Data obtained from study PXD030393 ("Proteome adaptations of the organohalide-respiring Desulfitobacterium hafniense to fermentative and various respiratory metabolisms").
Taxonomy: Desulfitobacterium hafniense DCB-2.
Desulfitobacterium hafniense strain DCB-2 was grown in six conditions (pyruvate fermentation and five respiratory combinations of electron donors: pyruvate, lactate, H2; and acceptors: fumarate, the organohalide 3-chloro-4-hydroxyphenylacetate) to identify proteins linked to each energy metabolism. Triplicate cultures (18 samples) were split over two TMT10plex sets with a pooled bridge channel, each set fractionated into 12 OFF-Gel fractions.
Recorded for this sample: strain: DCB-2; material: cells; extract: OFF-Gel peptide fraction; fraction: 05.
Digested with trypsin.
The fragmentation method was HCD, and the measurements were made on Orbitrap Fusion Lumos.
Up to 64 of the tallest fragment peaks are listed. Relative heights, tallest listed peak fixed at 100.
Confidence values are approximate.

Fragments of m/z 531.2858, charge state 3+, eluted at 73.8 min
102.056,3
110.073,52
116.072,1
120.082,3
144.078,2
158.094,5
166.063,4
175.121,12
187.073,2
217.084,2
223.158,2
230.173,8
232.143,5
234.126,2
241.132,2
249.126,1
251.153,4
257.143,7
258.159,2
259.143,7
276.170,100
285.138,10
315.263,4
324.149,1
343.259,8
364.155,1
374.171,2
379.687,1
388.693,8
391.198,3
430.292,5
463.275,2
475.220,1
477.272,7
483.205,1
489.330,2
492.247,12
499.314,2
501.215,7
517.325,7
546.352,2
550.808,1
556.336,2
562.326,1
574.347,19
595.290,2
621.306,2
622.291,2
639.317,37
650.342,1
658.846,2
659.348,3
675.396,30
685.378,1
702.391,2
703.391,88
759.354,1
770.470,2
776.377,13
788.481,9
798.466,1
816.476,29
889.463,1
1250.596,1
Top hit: (+229.16)-LSSGEIHFTDTR - 99%
Mods: a TMT 6/10/11-plex tag on the N-terminus; Elemental formula: C66[13C]4H111N18[15N]O23; Precursor mass error: +9.5 ppm; Cleavages seen: 11 of 11; Source protein: Formamidopyrimidine-DNA glycosylase (mutM, B8FU83); Protein positions: 100-111
Peak labels:
102.056	E immonium
110.073	H immonium
120.082	F immonium
158.094	y1-NH3
175.121	y1
187.073	GE internal
217.084	TD internal
223.158	IH-CO internal
230.173	cleaved tag
249.126	FT internal
251.153	IH internal
257.143	HF-CO internal
258.159	y2-H2O
259.143	y2-NH3
276.170	y2
285.138	HF internal
315.263	a1
343.259	b1
364.155	FTD internal
374.171	y3-NH3
379.687	y6-H2O^2
388.693	y6^2
391.198	y3
430.292	b2
475.220	y4-NH3
477.272	b7^2
489.330	a3
492.247	y4
499.314	b3-H2O
501.215	HFTD internal
517.325	b3
546.352	a4
550.808	b8^2
556.336	b4-H2O
574.347	b4
621.306	y5-H2O
622.291	y5-NH3
639.317	y5
658.846	b10^2
659.348	b10^2 isotope
675.396	a5
685.378	b5-H2O
703.391	b5
759.354	y6-NH3
776.377	y6
788.481	a6
798.466	b6-H2O
816.476	b6
889.463	y7